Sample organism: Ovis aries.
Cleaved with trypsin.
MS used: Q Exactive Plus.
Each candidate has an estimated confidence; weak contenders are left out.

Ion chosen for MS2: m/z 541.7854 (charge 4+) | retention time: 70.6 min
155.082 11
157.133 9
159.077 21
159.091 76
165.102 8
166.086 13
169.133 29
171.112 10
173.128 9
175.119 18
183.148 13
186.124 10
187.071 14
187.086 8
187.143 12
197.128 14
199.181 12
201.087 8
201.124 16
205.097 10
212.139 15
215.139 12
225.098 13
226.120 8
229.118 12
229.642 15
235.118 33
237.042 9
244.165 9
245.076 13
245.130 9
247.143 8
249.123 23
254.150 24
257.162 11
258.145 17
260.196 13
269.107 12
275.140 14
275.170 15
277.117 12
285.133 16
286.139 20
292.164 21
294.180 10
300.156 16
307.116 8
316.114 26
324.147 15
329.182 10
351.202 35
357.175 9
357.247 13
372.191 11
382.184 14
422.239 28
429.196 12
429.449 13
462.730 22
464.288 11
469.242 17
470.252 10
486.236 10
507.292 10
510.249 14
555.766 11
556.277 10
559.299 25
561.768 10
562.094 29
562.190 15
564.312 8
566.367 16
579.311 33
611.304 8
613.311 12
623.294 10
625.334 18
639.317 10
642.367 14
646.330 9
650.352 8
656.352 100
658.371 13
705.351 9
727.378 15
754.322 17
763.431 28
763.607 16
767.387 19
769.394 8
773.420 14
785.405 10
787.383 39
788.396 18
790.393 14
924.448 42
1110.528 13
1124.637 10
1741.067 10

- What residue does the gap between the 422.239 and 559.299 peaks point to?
  The observed gap, 137.060, agrees with the residue mass of histidine (H), 137.059.

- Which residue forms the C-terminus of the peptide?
  Lysine, written K.

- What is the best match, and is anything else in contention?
    YKPPVGLDALWHMPHFQK 99%

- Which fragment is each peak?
  656.35 → y5
159.09 → imm W
924.45 → y7
787.38 → y6
351.20 → int PPVG
579.31 → int PPVGLD
422.24 → y3
559.30 → y4
254.15 → int PVG
462.73 → y7++
292.16 → b2
286.14 → int GLD
625.33 → b6-NH3
258.15 → y2-NH3
469.24 → b4-NH3
300.16 → int LDA
275.17 → y2
382.18 → int PHF
510.25 → int PHFQ
642.37 → b6
275.14 → b2-NH3
790.39 → y13++
1110.53 → y8
555.77 → y8++
464.29 → int PPVGL
372.19 → b3-NH3
257.16 → y2-H2O
639.32 → y5-NH3
486.24 → int DALW
294.18 → int PPV
357.18 → int GLDA
705.35 → y11++

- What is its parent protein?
  Uncharacterized protein (JEQ12_013451, A0A6P3E459), residues 227 to 244 (shared; other genes: 1).

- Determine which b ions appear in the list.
  b2 and b6.